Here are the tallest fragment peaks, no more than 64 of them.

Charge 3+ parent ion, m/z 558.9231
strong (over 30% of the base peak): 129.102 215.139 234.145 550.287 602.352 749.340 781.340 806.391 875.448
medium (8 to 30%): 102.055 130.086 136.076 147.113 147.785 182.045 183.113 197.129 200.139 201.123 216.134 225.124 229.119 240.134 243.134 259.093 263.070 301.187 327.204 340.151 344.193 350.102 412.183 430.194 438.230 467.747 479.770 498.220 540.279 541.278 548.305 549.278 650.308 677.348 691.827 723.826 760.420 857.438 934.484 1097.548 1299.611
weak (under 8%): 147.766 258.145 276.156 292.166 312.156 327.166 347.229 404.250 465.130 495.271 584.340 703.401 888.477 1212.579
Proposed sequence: LDM[+15.9949]SDYKEENSISK
Match confidence: 99%
Formula: C69H111N17O29S | Error: +1.2 ppm | Matched intensity: 50% | Residues the ladder does not order: N10-S11
Fragment matches: 129.102: y1-H2O+; 234.145: y2+; 806.391: y7+; 781.340: y13++; 749.340: y13-CH4SO++; 147.113: y1+; 540.279: y9-H2O++; 650.308: y11++; 723.826: y12++; 136.076: immonium Y; 201.123: a2+; 549.278: y9++; 229.119: b2+; 677.348: y6+; 130.086: y1-NH3+; 1299.611: y11+; 934.484: y8+; 1097.548: y9+; 216.134: y2-H2O+; 548.305: y5+; 691.827: y12-CH4SO++; 102.055: immonium E; 350.102: DM[+15.9949]S internal; 467.747: y8++; 465.130: DM[+15.9949]SD internal; 1212.579: y10+; 312.156: b3-CH4SO+; 347.229: y3+

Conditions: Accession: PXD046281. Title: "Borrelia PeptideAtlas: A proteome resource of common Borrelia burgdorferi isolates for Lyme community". Origin (species): Borreliella burgdorferi.